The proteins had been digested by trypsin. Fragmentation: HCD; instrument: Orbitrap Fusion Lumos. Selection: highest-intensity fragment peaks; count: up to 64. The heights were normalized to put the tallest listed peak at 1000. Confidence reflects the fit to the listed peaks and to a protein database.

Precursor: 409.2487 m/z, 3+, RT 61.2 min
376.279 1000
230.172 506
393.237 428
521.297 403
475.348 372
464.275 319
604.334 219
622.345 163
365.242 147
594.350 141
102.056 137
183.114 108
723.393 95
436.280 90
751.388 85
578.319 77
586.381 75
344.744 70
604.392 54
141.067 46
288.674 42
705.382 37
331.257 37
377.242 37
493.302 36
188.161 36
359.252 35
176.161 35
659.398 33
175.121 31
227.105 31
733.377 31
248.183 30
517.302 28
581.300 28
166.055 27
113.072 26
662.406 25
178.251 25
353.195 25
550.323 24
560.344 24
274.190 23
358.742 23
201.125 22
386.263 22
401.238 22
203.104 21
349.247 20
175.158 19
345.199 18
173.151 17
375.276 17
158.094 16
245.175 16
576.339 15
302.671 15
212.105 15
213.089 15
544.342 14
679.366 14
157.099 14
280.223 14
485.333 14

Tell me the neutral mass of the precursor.
With 1.00728 as the proton mass, (m/z − 1.00728) × 3 = 1224.724 Da.

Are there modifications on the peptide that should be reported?
Yes, as follows: a TMT 6/10/11-plex tag on the N-terminus and a TMT 6/10/11-plex tag on K7.

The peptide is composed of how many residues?
It has 7 residues.

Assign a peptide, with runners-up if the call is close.
(tmt)-YAGTEVK(tmt)
P(correct): 99%
Lower-ranked matches: nothing close

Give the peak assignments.
376.279 is y1+, 230.172 is tag ion, 393.237 is b1+, 521.297 is b3+, 475.348 is y2+, 464.275 is b2+, 604.334 is b4-H2O+, 622.345 is b4+, 365.242 is a1+, 594.350 is a4+, 102.056 is Imm-E, 723.393 is a5+, 436.280 is a2+, 751.388 is b5+, 586.381 is y3-H2O+, 604.392 is y3+, 493.302 is a3+, 359.252 is y1-NH3+, 733.377 is b5-H2O+